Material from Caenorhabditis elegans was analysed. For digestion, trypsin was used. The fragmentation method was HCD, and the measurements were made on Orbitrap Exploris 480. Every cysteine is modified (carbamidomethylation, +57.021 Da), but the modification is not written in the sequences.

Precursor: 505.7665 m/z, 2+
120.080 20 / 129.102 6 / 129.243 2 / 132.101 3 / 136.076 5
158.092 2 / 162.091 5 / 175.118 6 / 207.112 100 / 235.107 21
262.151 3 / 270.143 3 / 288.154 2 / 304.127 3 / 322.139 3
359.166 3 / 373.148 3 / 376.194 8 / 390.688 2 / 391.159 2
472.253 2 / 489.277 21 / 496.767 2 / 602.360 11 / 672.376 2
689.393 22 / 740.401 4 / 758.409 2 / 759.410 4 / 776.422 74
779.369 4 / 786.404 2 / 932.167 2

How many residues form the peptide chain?
Residue count: 9.

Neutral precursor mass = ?
It is 1009.518 Da, since (m/z − 1.00728) × 2 gives that value.

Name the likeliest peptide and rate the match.
* SFSSLLNSR | 99%

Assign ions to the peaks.
immonium F 120.08, y1-NH3+ 158.09, y1+ 175.12, a2+ 207.11, b2+ 235.11, y2+ 262.15, internal-SSL-H2O 270.14, internal-SSL 288.15, b3-H2O+ 304.13, b3+ 322.14, y3-NH3+ 359.17, y3+ 376.19, b4-H2O+ 391.16, y4-NH3+ 472.25, y4+ 489.28, y5+ 602.36, y6+ 689.39, y7-H2O+ 758.41, y7+ 776.42

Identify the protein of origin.
EGF-like domain-containing protein (fbn-1, I6Z0I7), residues 2472 to 2480.

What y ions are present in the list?
y1, y2, y3, y4, y5, y6 and y7.

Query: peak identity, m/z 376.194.
That's y3+ at m/z 376.194, in other words the last 3 residues (NSR), charge 1+.

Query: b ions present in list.
b2 and b3.